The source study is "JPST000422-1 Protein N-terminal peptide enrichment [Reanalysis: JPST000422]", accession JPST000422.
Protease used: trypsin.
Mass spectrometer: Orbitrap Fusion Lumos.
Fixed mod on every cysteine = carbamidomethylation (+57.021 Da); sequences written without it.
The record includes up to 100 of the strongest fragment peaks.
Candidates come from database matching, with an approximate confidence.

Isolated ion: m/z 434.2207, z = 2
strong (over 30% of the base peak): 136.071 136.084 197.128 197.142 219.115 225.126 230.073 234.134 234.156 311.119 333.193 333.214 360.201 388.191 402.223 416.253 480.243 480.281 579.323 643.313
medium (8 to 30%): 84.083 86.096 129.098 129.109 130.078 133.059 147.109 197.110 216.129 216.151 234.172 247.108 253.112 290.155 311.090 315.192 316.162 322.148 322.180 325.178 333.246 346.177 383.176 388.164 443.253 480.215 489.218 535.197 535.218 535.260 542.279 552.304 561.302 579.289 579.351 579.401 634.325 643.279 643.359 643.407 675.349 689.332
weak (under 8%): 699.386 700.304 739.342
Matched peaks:
- 147.109: y1
- 333.214: y3
- 480.243: y4
- 643.313: y5
- 322.148: y5 2+
- 225.126: b2
- 388.191: b3
- 535.218: b4
- 216.129: y2-H2O
- 315.192: y3-H2O
- 416.253: y4-CH4SO
- 290.155: y5-CH4SO 2+
- 739.342: y6-NH3
- 197.128: a2
- 360.201: a3
- 402.223: prec-CH4SO 2+
- 84.083: imm. K-NH3
- 86.096: imm. L/I
Likeliest peptide: [Gln->pyro-Glu]-QLYM[Oxidation]VSK
Confidence in the match: very strong, 99%
Competing matches: none found
PTMs: cyclisation to pyroglutamate on the N-terminus and oxidation on M4; Formula: C39H62N8O12S; Calculated mass: 866.4208 Da; Precursor mass error: +7.0 ppm; Intensity explained: 34%; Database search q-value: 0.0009; Measured neutral mass: 866.427 Da; Order taken from the database: Q1-L2, V5-S6